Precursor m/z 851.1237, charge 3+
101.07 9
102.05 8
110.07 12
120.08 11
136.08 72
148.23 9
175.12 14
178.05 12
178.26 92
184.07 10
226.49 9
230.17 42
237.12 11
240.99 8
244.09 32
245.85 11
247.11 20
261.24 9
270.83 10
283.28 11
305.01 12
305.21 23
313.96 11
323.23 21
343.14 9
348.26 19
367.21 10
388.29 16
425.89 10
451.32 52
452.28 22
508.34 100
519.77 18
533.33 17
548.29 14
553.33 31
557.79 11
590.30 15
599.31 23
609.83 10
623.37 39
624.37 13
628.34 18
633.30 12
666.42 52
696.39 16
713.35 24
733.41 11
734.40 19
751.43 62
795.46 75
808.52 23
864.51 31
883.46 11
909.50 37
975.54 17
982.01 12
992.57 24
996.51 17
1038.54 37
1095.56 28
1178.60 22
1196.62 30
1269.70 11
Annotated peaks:
y1: 451.32
y2: 508.34
y3: 623.37
y4: 751.43
y5: 864.51
y6: 992.57
b1: 452.28
b2: 553.33
b3: 666.42
b4: 795.46
b5: 909.50
b6: 1038.54
b7: 1095.56
b8: 1196.62
y4-H2O: 733.41
y4-NH3: 734.40
y4-H2O 2+: 367.21
y6-NH3: 975.54
b8-H2O: 1178.60
EN internal: 244.09
imm. Q: 101.07
imm. E: 102.05
imm. F: 120.08
imm. Y: 136.08
tag ion: 305.21
Best hit: [TMTpro]-FTIENEGTYTVQIQDGK[TMTpro]
Assignment confidence: 0.99
PTMs: a TMTpro tag on the N-terminus and a TMTpro tag on K17 | Chemical formula: C101[13C]14H181N23[15N]4O37 | Bond coverage: 14 of 16 | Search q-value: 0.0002 | Source protein: Myomesin 2 (Myom2, Q14BI5) | Location: 1080-1096 | Measured neutral mass: 2550.349 Da

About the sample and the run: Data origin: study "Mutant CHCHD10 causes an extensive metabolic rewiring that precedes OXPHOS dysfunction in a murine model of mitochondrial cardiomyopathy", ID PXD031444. The sample material stems from Mus musculus. Conditions of this sample: material: heart. The peptides come from proteins digested with trypsin. MS2 spectra: HCD, acquired on Orbitrap Fusion Lumos.